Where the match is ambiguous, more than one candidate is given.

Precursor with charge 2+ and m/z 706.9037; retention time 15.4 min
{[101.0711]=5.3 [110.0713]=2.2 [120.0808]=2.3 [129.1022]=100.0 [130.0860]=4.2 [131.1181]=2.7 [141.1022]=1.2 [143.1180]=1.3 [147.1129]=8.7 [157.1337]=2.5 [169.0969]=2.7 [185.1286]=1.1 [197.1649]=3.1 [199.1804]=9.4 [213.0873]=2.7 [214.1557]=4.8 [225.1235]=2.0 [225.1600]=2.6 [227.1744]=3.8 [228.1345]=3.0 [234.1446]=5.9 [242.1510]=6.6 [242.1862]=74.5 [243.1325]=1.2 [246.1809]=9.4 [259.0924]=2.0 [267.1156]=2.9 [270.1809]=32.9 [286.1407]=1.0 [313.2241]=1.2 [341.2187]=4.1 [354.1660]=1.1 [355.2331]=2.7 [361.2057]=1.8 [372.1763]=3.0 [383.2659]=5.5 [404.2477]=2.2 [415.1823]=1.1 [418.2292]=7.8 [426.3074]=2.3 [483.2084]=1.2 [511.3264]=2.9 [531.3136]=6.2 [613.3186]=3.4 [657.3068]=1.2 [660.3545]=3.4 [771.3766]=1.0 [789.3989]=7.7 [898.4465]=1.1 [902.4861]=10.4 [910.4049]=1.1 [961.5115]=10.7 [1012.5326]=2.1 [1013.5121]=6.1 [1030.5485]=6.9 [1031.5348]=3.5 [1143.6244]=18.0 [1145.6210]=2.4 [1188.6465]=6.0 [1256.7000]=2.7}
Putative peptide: (+57.02)-VLLQLEEIGDVK
Confidence: 45%
Runners-up: (+57.02)-VLIQLEEIGDVK (confidence 45%)
Fragment annotation (first sequence): 129.10 is a1, 242.19 is a2, 270.18 is b2, 1143.62 is y10, 902.49 is y8, 199.18 is LL-CO internal, 246.18 is y2, 147.11 is y1, 418.23 is y4, 789.40 is y7, 1030.55 is y9, 242.15 is LQ internal, 531.31 is y5, 1013.51 is y9-NH3, 383.27 is b3, 101.07 is imm(Q), 214.16 is LQ-CO internal, 130.09 is y1-NH3, 227.17 is LL internal, 1031.53 is y9 M+1, 660.35 is y6, 372.18 is LEE internal, 511.33 is b4, 355.23 is LLQ internal, 1256.70 is y11, 1012.53 is y9-H2O, 225.12 is LE-H2O internal, 259.09 is EE internal, 361.21 is y3, 243.13 is LE internal, 354.17 is LEE-H2O internal, 415.18 is EIGD internal, 286.14 is IGD internal

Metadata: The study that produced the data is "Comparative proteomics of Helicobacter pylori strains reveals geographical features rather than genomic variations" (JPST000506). Experimental condition: organism: Helicobacter pylori. Peptides were produced with trypsin as the protease.